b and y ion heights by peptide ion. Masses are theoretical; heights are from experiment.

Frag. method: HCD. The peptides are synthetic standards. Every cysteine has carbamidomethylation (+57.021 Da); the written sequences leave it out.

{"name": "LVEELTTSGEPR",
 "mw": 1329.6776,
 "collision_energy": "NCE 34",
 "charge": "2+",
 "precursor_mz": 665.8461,
 "mzs": [175.119, 213.160, 272.172, 323.661, 342.202, 401.214, 458.236, 471.245, 545.268, 584.329, 646.315, 747.363, 860.447, 989.490, 1118.532, 1217.601],
 "intensities": [551, 5713, 8286, 40, 1934, 308, 2056, 1902, 3389, 168, 5513, 10000, 4819, 3352, 7085, 481],
 "ion": ["y1", "b2", "y2", "y6^2", "b3", "y3", "y4", "b4", "y5", "b5", "y6", "y7", "y8", "y9", "y10", "y11"]}

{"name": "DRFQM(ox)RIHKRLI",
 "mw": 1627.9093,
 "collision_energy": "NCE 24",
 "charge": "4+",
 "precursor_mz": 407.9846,
 "mzs": [132.102, 245.186, 265.195, 272.135, 274.135, 312.547, 333.724, 367.519, 390.266, 401.287, 410.217, 419.204, 425.703, 453.268, 462.251, 468.317, 482.245, 499.945, 529.382, 541.834, 547.262, 550.775, 605.864, 666.441],
 "intensities": [840, 867, 4229, 2062, 460, 549, 1560, 4451, 596, 5581, 3081, 1282, 2350, 1565, 2581, 1317, 1705, 1442, 10000, 2561, 623, 4133, 542, 1105],
 "ion": ["y1", "y2", "y4^2", "b2", "b4^2", "y7^3", "y5^2", "b8^3", "y6^2", "y3", "b9^3", "b3", "b6^2", "y10^3", "b10^3", "y7^2", "b7^2", "b11^3", "y4", "y8^2", "b4", "b8^2", "y9^2", "y5"]}

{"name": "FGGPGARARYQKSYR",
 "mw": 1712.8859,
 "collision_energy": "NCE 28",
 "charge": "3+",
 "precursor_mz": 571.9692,
 "mzs": [175.119, 205.097, 262.119, 435.738, 517.270, 536.288, 688.863, 770.394, 783.916, 844.431],
 "intensities": [10000, 2715, 1594, 4688, 4128, 3708, 1260, 7285, 1987, 3025],
 "ion": ["y1", "b2", "b3", "b9^2", "b10^2", "y8^2", "b13^2", "b14^2", "y14^2", "y6"]}

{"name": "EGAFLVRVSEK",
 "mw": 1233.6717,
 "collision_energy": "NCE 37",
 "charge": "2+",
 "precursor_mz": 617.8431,
 "mzs": [147.113, 187.071, 258.108, 363.187, 405.177, 462.256, 489.293, 518.261, 524.811, 553.322, 618.357, 717.425, 830.509, 959.531, 977.578, 1088.573],
 "intensities": [4250, 2615, 2119, 899, 432, 414, 1058, 380, 956, 1731, 10000, 2747, 3059, 695, 2274, 1092],
 "ion": ["y1", "b2", "b3", "y3", "b4", "y4", "y8^2", "b5", "y9^2", "y10^2", "y5", "y6", "y7", "b9", "y8", "b10"]}

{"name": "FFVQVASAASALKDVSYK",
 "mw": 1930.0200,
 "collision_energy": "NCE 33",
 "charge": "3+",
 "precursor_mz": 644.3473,
 "mzs": [147.113, 199.108, 295.144, 310.176, 394.213, 397.208, 496.277, 505.779, 522.271, 541.298, 576.817, 611.304, 620.333, 621.340, 655.851, 705.385, 739.398, 769.415, 818.949, 852.483, 923.520, 1010.552, 1081.589, 1152.626, 1239.658, 1310.695],
 "intensities": [2856, 592, 10000, 1250, 1843, 1761, 1578, 804, 988, 1724, 1418, 1776, 3379, 608, 5649, 4373, 2247, 3250, 3044, 2131, 1333, 2566, 1879, 1274, 1998, 1721],
 "ion": ["y1", "y3^2", "b2", "y2", "b3", "y3", "y4", "y9^2", "b4", "y10^2", "y11^2", "y5", "y12^2", "b5", "y13^2", "y14^2", "y6", "y15^2", "y16^2", "y7", "y8", "y9", "y10", "y11", "y12", "y13"]}

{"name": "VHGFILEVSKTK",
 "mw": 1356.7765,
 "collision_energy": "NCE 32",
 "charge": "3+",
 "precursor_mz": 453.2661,
 "mzs": [147.113, 232.147, 237.135, 248.160, 281.682, 294.156, 334.200, 346.203, 376.255, 402.745, 441.224, 459.287, 463.287, 554.309, 561.332, 562.356, 629.861, 667.393, 691.398, 796.435, 804.483, 895.504, 917.567],
 "intensities": [755, 351, 4673, 2959, 1008, 2267, 82, 101, 1515, 289, 5850, 122, 7300, 10000, 272, 6768, 292, 3267, 6055, 1852, 2122, 82, 383],
 "ion": ["y1", "y4^2", "b2", "y2", "y5^2", "b3", "b6^2", "y6^2", "y3", "y7^2", "b4", "y8^2", "y4", "b5", "y10^2", "y5", "y11^2", "b6", "y6", "b7", "y7", "b8", "y8"]}

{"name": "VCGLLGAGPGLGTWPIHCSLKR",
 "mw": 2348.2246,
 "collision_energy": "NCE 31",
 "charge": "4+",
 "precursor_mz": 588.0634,
 "mzs": [175.119, 260.106, 317.128, 400.713, 430.212, 452.240, 457.255, 505.782, 541.293, 543.296, 560.300, 598.821, 600.317, 649.345, 663.361, 671.354, 677.856, 728.376, 734.398, 762.909, 800.420, 811.435, 839.946, 875.464, 882.450, 903.975, 913.504, 1010.556],
 "intensities": [1073, 795, 688, 1490, 544, 179, 311, 4705, 8179, 1334, 2039, 2554, 2496, 1660, 1324, 1295, 10000, 2450, 2125, 4521, 1476, 2781, 1267, 414, 1636, 909, 419, 2507],
 "ion": ["y1", "b2", "b3", "y6^2", "b4", "y11^3", "y7^2", "y8^2", "y14^3", "b5", "y15^3", "y9^2", "b6", "y10^2", "y5", "b7", "y11^2", "b8", "y12^2", "y13^2", "y6", "y14^2", "y15^2", "y16^2", "b10", "y17^2", "y7", "y8"]}

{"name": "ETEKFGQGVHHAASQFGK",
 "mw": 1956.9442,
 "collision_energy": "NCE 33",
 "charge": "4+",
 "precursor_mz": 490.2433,
 "mzs": [147.113, 204.134, 231.098, 240.134, 283.650, 351.203, 361.189, 380.197, 423.217, 441.890, 479.261, 488.235, 490.913, 491.746, 493.904, 533.611, 541.281, 566.293, 569.791, 576.625, 610.308, 625.799, 633.821, 637.330, 662.331, 708.367, 735.865, 740.352, 799.913, 845.426, 906.427, 982.485],
 "intensities": [4062, 7041, 418, 6880, 400, 7520, 294, 341, 5605, 418, 1865, 856, 941, 6909, 428, 1884, 897, 5239, 10000, 479, 456, 2405, 1049, 5371, 4954, 6548, 5693, 367, 450, 5952, 305, 1201],
 "ion": ["y1", "y2", "b2", "y4^2", "y5^2", "y3", "y10^3", "y11^3", "y8^2", "y13^3", "y4", "b4", "y14^3", "y9^2", "b14^3", "y15^3", "y10^2", "y5", "y11^2", "y16^3", "y17^3", "b11^2", "y12^2", "y6", "y13^2", "y7", "y14^2", "b14^2", "y15^2", "y8", "b17^2", "y9"]}

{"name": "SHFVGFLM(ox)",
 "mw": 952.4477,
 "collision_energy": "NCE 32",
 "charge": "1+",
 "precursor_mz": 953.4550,
 "mzs": [166.053, 225.098, 279.137, 372.167, 426.206, 471.235, 483.227, 528.257, 582.296, 675.325, 729.364, 788.409, 866.423],
 "intensities": [932, 6304, 1779, 10000, 331, 2408, 449, 2388, 679, 3245, 497, 1541, 130],
 "ion": ["y1", "b2", "y2", "b3", "y3", "b4", "y4", "b5", "y5", "b6", "y6", "b7", "y7"]}

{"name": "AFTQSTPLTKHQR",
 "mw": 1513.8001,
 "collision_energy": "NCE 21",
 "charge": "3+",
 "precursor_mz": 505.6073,
 "mzs": [175.119, 219.113, 220.622, 320.160, 440.262, 490.785, 534.301, 598.331, 648.855, 722.389],
 "intensities": [258, 2145, 268, 525, 196, 441, 2462, 2498, 10000, 335],
 "ion": ["y1", "b2", "y3^2", "b3", "y7^2", "y8^2", "y9^2", "y10^2", "y11^2", "y12^2"]}

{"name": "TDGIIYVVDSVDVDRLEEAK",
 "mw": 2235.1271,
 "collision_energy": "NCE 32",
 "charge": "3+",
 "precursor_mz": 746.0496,
 "mzs": [147.113, 217.082, 218.150, 274.103, 347.193, 387.187, 476.235, 500.271, 589.319, 630.825, 663.335, 688.339, 737.873, 745.420, 787.407, 860.447, 868.939, 925.481, 959.516, 1010.534, 1074.543, 1173.611, 1260.643, 1375.670, 1376.694, 1474.738, 1573.807],
 "intensities": [2258, 3562, 2322, 10000, 664, 3809, 314, 709, 313, 1345, 284, 1698, 4524, 1113, 4136, 922, 8047, 5977, 1107, 1190, 1561, 465, 1189, 2246, 1410, 1790, 623],
 "ion": ["y1", "b2", "y2", "b3", "y3", "b4", "y4", "b5", "y5", "y11^2", "b6", "y12^2", "y13^2", "y6", "y14^2", "y7", "y15^2", "y16^2", "y8", "y18^2", "y9", "y10", "y11", "y12", "b13", "y13", "y14"]}